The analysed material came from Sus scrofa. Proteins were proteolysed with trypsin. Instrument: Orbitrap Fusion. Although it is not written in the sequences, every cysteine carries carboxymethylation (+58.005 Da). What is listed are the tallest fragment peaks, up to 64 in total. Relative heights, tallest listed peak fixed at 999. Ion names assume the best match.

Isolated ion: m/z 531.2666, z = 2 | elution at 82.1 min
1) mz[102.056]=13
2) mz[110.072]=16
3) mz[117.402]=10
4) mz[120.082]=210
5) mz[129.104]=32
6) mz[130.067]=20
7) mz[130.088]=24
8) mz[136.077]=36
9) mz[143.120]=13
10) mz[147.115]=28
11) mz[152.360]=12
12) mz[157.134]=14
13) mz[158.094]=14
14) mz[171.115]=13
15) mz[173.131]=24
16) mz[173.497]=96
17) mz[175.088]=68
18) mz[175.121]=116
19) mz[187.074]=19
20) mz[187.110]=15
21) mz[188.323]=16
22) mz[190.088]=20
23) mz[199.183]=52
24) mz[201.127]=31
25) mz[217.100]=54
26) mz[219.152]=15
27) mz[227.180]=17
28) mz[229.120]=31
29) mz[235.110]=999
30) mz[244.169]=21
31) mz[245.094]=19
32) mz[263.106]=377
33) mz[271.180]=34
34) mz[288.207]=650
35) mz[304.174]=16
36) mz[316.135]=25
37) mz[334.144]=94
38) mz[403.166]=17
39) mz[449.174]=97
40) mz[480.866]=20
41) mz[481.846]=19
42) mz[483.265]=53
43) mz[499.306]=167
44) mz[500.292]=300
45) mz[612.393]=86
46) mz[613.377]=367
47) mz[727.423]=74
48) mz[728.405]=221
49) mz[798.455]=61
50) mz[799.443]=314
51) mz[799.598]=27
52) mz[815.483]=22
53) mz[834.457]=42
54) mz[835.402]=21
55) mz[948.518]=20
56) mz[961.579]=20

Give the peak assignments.
235.11 (a2); 288.21 (y2); 263.11 (b2); 613.38 (y5); 799.44 (y7); 500.29 (y4); 728.41 (y6); 120.08 (imm(F)); 175.12 (y1); 449.17 (b4); 334.14 (b3); 483.27 (y4-NH3); 271.18 (y2-NH3); 229.12 (int DI); 201.13 (int DI-CO); 316.14 (b3-H2O); 187.07 (int AD); 245.09 (b2-H2O); 158.09 (y1-NH3)

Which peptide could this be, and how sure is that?
DFADIPN[+0.9840]LR [99%]